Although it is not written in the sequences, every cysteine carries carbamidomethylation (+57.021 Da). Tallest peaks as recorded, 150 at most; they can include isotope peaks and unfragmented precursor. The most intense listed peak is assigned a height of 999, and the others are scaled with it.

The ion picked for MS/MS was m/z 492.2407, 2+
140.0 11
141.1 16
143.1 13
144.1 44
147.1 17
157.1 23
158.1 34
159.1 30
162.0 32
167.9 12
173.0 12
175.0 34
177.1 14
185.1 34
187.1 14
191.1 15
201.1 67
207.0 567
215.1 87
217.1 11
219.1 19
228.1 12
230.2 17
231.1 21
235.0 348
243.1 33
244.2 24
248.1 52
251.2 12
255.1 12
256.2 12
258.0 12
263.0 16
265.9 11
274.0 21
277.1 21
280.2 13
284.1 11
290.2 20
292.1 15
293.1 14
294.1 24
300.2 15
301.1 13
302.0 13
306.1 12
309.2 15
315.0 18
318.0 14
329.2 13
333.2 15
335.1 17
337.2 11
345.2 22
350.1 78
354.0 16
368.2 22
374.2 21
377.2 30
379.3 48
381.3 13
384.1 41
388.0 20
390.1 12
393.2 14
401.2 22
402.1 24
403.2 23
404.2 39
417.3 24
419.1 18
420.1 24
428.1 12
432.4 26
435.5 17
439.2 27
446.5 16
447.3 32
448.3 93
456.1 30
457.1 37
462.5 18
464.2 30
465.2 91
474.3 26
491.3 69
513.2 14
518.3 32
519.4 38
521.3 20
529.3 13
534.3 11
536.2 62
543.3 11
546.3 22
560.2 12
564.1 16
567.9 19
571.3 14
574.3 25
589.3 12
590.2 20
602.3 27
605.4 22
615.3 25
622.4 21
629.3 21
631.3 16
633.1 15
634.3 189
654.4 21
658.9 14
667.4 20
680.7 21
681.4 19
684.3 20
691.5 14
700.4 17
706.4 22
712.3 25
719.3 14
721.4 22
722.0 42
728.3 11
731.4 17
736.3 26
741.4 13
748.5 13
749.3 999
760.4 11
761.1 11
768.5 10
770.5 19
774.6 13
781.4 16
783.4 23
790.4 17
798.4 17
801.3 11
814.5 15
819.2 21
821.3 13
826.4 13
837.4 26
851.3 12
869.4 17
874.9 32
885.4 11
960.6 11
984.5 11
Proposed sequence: SFDDASLTK, 99%
Elemental formula: C42H66N10O17
Precursor error: +6.2 ppm
Explained intensity: 48%
Bond coverage: 6 of 8
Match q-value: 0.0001
Ions assigned: 749.3 is y7 | 207.0 is a2 | 235.0 is b2 | 634.3 is y6 | 448.3 is y4 | 465.2 is b4 | 350.1 is b3 | 536.2 is b5 | 248.1 is y2 | 519.4 is y5 | 518.3 is b5-18 | 736.3 is b7 | 837.4 is b8

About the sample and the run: This one is from Leishmania donovani. Recorded for this sample: strain: HU3; material: promastigote cells; time: mid-logarithmic growth phase; medium: RPMI with 10% fetal bovine serum and hemin. The protease here was trypsin. Acquisition was done on LTQ Orbitrap Velos. The fragment scans are low resolution (about ±0.5 m/z).